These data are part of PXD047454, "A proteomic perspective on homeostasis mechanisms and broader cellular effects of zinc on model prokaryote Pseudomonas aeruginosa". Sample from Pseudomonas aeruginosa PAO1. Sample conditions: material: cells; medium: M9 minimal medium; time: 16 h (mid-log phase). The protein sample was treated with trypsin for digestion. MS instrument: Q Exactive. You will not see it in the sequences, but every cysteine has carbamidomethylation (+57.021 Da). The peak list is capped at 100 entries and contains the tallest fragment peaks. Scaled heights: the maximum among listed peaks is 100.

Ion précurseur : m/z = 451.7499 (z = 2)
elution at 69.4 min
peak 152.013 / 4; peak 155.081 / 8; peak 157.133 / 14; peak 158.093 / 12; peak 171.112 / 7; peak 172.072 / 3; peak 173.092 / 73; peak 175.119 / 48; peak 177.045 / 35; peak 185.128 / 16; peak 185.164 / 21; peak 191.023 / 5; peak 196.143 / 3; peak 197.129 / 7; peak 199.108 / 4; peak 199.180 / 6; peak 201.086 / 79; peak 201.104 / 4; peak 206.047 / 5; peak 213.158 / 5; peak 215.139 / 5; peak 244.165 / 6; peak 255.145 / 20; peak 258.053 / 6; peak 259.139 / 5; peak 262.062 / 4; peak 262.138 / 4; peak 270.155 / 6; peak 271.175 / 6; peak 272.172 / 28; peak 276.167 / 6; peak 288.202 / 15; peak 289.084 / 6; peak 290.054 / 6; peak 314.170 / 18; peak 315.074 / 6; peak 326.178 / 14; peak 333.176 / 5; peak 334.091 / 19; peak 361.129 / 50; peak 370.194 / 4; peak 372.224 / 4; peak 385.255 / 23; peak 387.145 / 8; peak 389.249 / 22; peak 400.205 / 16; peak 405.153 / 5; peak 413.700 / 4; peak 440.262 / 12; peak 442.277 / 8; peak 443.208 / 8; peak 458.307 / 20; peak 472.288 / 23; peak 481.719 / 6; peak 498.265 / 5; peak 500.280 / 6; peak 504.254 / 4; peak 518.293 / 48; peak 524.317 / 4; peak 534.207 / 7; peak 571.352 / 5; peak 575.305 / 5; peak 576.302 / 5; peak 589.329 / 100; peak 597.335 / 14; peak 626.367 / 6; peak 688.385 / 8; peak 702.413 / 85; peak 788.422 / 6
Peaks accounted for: 157.133 = int LA-CO, 158.093 = y1-NH3+, 173.092 = a2+, 175.119 = y1+, 185.128 = int LA, 197.129 = int LT-H2O, 201.086 = b2+, 215.139 = int LT, 259.139 = y2-NH3+, 276.167 = y2+, 314.170 = b3+, 372.224 = y3-NH3+, 389.249 = y3+, 500.280 = y4-H2O+, 518.293 = y4+, 589.329 = y5+, 702.413 = y6+
Proposed peptides: {"AELAELTR": 0.99}
Mods: none
Elemental formula: C38H67N11O14
Calculated monoisotopic mass: 901.4869 Da
Explained intensity: 51%
Cleavages seen: 6 of 7
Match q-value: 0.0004
From protein: Histidinol-phosphate aminotransferase 2 (hisC2, Q9HZ68)
Observed mass: 901.485 Da